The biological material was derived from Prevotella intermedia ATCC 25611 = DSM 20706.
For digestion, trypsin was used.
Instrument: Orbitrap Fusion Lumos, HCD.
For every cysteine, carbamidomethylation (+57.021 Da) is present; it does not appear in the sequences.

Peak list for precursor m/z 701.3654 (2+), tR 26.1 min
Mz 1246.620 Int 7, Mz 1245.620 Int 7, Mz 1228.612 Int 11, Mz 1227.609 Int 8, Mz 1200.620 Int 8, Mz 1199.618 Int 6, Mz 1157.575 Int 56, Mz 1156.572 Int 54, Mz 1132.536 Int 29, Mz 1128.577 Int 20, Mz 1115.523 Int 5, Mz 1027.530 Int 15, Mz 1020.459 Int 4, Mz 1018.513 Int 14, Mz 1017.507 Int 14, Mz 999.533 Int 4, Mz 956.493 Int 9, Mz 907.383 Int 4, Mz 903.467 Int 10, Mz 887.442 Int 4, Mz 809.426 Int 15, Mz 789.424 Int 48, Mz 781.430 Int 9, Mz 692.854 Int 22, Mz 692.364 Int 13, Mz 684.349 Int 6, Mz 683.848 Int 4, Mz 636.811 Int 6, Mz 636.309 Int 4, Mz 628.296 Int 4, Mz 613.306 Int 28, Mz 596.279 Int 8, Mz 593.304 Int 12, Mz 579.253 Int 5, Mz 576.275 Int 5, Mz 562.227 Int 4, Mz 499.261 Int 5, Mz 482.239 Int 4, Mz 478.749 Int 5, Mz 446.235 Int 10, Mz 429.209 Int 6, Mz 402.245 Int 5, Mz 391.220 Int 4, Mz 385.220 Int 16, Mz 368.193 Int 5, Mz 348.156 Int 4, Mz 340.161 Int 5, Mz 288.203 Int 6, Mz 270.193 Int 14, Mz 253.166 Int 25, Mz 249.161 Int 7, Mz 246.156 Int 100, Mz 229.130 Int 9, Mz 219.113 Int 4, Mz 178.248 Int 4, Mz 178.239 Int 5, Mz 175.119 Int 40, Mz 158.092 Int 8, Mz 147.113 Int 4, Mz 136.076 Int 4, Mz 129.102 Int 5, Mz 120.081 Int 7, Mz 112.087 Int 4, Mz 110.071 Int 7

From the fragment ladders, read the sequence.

A neutral mass of 1400.716 Da follows from the precursor at m/z 701.3654 with charge 2+.

Series: y; read from: C-terminus; start: water plus a proton (19.018):
y1 175.119: +156.101 = R
y2 246.156: +71.037 = A
y4 446.235: +200.079 = possibly A + E (order not shown)
y5 593.304: +147.069 = F
y7 789.424: +196.120 = possibly P + V (order not shown)
y8 903.467: +114.043 = N
y9 1017.507: +114.040 = N
y10 1132.536: +115.029 = D
The last y ion falls 269.19 short of MH+, which corresponds to possibly L/I + R (order not shown)

Here is the b series, read from the N-terminus and starting from a proton (1.007):
b2 270.193: +269.186 = possibly L/I + R (order not shown)
b3 385.220: +115.027 = D
b4 499.261: +114.041 = N
b5 613.306: +114.045 = N
b7 809.426: +196.120 = possibly P + V (order not shown)
b8 956.493: +147.067 = F
b9 1027.530: +71.037 = A
b10 1156.572: +129.042 = E
b11 1227.609: +71.037 = A
Subtracting water and the last b ion from MH+: 156.10 = R

Sequence with mass gaps: {269.186}DNN{196.120}FAEAR.

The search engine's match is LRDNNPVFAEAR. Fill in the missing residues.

Gap 269.186 -> LR (269.185)
Gap 196.120 -> PV (196.121)
The peptide's calculated mass is 1400.716 Da.

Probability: 0.99
Annotated peaks: 112.09 -> Imm-R-NH3 | 120.08 -> Imm-F | 158.09 -> y1-NH3 | 175.12 -> y1 | 219.11 -> int(FA) | 229.13 -> y2-NH3 | 246.16 -> y2 | 253.17 -> b2-NH3 | 270.19 -> b2 | 348.16 -> int(FAE) | 368.19 -> b3-NH3 | 385.22 -> b3 | 429.21 -> y4-NH3 | 446.24 -> y4 | 478.75 -> b8(2+) | 482.24 -> b4-NH3 | 499.26 -> b4 | 576.28 -> y5-NH3 | 593.30 -> y5 | 596.28 -> b5-NH3 | 613.31 -> b5 | 636.31 -> y11-NH3(2+) | 636.81 -> y11-NH3(2+) M+1 | 692.85 -> prec-NH3(2+) | 781.43 -> a7 | 789.42 -> y7 | 809.43 -> b7 | 903.47 -> y8 | 956.49 -> b8 | 999.53 -> a9 | 1017.51 -> y9 | 1018.51 -> y9 M+1 | 1027.53 -> b9 | 1128.58 -> a10 | 1132.54 -> y10 | 1156.57 -> b10 | 1157.58 -> b10 M+1 | 1199.62 -> a11 | 1200.62 -> a11 M+1 | 1227.61 -> b11 | 1228.61 -> b11 M+1